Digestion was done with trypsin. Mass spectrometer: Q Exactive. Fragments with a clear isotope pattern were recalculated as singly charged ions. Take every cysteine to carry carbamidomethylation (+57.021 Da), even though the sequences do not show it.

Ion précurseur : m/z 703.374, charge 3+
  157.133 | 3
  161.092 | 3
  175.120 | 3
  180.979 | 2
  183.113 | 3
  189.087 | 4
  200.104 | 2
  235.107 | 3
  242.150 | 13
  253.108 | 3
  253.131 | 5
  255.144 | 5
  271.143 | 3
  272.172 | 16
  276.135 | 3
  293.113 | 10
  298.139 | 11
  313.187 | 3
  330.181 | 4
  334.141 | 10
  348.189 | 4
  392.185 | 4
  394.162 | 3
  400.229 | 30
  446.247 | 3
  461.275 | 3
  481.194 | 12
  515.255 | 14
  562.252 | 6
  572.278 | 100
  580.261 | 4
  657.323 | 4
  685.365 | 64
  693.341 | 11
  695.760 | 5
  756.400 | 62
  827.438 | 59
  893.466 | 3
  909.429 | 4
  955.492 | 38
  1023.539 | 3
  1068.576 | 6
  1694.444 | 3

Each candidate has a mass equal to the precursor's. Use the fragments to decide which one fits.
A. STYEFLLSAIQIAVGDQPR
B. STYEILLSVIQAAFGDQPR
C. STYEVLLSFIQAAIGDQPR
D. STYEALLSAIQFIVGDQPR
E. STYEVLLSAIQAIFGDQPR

C = STYEVLLSFIQAAIGDQPR. Count the b and y ions that match: 7 for A, 7 for B, 15 for C, 7 for D and 10 for E.

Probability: 99%
Peaks accounted for: 161.09 [a2+], 175.12 [y1+], 189.09 [b2+], 200.10 [internal QA], 235.11 [internal SF], 242.15 [internal IQ], 255.14 [y2-NH3+], 272.17 [y2+], 293.11 [internal YE], 313.19 [internal IQA], 330.18 [internal LSF-H2O], 334.14 [b3-H2O+], 348.19 [internal LSF], 392.19 [internal YEV], 394.16 [internal TYE], 400.23 [y3+], 461.28 [internal LLSF], 481.19 [b4+], 515.26 [y4+], 562.25 [b5-H2O+], 572.28 [y5+], 580.26 [b5+], 685.37 [y6+], 693.34 [b6+], 756.40 [y7+], 827.44 [y8+], 893.47 [b8+], 955.49 [y9+], 1068.58 [y10+]